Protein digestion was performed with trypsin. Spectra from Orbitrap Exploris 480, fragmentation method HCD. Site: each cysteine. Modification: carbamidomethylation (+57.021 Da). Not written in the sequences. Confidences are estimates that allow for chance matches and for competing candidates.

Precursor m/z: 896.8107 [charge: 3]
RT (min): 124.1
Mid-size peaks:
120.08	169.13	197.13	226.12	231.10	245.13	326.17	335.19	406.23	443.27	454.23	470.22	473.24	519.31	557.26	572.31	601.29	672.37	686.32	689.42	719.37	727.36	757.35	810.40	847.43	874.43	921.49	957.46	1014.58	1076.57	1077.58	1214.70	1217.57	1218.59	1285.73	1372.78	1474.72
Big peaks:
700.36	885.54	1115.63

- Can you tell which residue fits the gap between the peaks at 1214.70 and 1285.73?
  That is a gap of 71.03, so it matches alanine (A) (residue mass 71.04).

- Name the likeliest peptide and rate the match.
  GAPVEFVFPSEGVSAVTEPVGILASTK 99%

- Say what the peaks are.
  y3 335.19, y4 406.23, y5 519.31, y7 689.42, y9 885.54, y9²⁺ 443.27, y10 1014.58, y11 1115.63, y12 1214.70, y13 1285.73, y19²⁺ 921.49, b3 226.12, b5 454.23, b6 601.29, b7 700.36, b8 847.43, b12 1217.57, b15 1474.72, a7 672.37, PV-CO internal 169.13, PV internal 197.13, TE internal 231.10, FP internal 245.13, PVE internal 326.17, PSEGV internal 470.22, PVEF internal 473.24, PSEGVS internal 557.26, PVEFV internal 572.31, PVEFVF internal 719.37, F immonium 120.08